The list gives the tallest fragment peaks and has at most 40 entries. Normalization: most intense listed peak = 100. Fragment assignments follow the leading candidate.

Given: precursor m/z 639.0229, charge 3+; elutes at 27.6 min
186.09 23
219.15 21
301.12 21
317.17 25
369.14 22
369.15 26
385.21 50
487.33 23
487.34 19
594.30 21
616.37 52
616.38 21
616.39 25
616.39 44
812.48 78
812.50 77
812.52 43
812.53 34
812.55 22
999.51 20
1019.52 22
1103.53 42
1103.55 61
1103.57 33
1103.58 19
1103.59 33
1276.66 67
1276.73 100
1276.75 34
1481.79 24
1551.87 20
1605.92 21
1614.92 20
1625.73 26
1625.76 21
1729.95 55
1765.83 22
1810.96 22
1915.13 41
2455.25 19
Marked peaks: y(4) = 487.33, y(5) +E = 616.38, y(7) +PV = 812.50, y(14) = 1614.92, y(15) +D = 1729.95, b(2) +NA = 186.09, b(3) +D = 301.12, b(10) = 1103.55
Candidates, best first:
* NADLFRGTLDPVEKALR (prob. 90%)
Molecular formula: C84H139N25O26; Explained intensity: 22%; Protein's organism: Homo sapiens; Order not fixed by the main ion series: N1-A2, L4-D10, P11-V12, K14-R17

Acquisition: The specimen is from Homo sapiens. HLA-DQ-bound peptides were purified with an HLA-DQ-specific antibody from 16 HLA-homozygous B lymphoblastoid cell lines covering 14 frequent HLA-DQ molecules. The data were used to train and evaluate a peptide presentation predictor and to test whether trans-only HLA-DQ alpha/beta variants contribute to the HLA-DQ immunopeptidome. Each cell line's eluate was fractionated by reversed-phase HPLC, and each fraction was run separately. The sample: run type: fraction series; strain: IHW09063; material: HLA-homozygous B lymphoblastoid cells; medium: RPMI with 15% fetal bovine serum and sodium pyruvate; extract: HLA-DQ-bound peptides (SPVL3 antibody affinity eluate); fraction: RP-HPLC fraction 23. The peptides were not produced by a protease digestion step. MS/MS acquired on TripleTOF 5600.